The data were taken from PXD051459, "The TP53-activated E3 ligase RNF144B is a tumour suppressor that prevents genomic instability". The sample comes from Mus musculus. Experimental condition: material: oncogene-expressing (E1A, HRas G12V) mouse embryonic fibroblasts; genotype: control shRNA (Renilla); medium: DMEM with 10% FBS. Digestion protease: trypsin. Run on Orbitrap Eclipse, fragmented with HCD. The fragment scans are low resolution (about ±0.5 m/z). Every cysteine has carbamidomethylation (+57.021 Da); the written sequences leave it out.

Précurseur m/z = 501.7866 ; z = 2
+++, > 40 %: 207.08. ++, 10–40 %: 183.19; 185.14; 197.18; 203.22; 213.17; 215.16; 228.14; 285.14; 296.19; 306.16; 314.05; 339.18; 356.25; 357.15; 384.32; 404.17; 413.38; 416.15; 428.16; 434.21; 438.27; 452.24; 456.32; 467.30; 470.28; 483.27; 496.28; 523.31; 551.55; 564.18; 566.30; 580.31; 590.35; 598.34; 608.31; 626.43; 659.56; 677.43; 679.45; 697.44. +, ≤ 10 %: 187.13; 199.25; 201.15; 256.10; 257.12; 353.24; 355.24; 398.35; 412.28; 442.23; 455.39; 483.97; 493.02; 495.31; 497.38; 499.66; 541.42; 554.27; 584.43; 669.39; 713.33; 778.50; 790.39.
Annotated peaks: 207.08 y2, 306.16 y3, 434.21 y5, 590.35 y7, 215.16 b2, 413.38 b4, 470.28 b5, 626.43 b7, 697.44 b8, 197.18 b2-H2O, 296.19 b3-H2O, 679.45 b8-H2O, 778.50 b9-H2O, 187.13 a2, 493.02 precursor-H2O++
Potential peptides:
1. ITVVGVGAVGM, almost certain, 99%
Mods: none
Molecular formula: C44H79N11O13S
Theoretical neutral mass: 1001.5580 Da
Matched intensity: 36%
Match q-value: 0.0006
Protein: L-lactate dehydrogenase A chain (Ldha, P06151)
Location: 23-33
Order taken from the database: I1-T2, G10-M11